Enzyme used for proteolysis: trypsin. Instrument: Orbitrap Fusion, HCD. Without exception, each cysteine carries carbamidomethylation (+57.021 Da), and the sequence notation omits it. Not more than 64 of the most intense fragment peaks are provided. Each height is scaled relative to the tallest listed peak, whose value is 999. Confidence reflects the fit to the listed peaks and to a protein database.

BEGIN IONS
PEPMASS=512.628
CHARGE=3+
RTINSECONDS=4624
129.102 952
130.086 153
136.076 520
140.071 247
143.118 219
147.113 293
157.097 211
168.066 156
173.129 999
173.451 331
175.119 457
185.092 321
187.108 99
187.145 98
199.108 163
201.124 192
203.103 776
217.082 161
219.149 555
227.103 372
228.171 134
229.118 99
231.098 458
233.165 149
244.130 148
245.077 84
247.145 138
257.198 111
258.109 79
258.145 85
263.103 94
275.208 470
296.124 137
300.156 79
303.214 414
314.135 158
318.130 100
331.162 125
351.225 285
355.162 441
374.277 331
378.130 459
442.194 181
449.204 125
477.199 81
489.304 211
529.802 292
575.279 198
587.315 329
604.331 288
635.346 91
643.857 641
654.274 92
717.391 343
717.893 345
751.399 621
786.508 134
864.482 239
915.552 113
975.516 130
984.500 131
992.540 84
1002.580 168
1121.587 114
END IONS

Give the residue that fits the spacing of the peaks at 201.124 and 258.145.
The step is 57.021; glycine (G) has residue mass 57.021 and matches it.

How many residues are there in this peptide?
The peptide has 14 residues.

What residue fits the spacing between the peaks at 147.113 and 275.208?
A residue mass of 128.095, that of lysine (K), matches the observed gap of 128.095.

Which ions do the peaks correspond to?
m/z 147.11: y1 +K
m/z 275.21: y2 +K
m/z 374.28: y3 +V
m/z 786.51: y7
m/z 915.55: y8 +E
m/z 1002.58: y9 +S
m/z 201.12: b2 +SI
m/z 258.15: b3 +G
m/z 129.10: y1-H2O
m/z 130.09: y1-NH3
m/z 257.20: y2-H2O
m/z 173.13: a2
m/z 300.16: internal GEL
m/z 136.08: Y immonium

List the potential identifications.
SIGLYSEGELIVKK
Probability correct: 0.99
Runners-up: n/a
Looks chimeric with: TESPEQIFDDVKK [z=3] - b2 231.10, b3 318.13, y4 489.30, y5 604.33, y6 751.40, y7 864.48, y8 992.54, y9 1121.59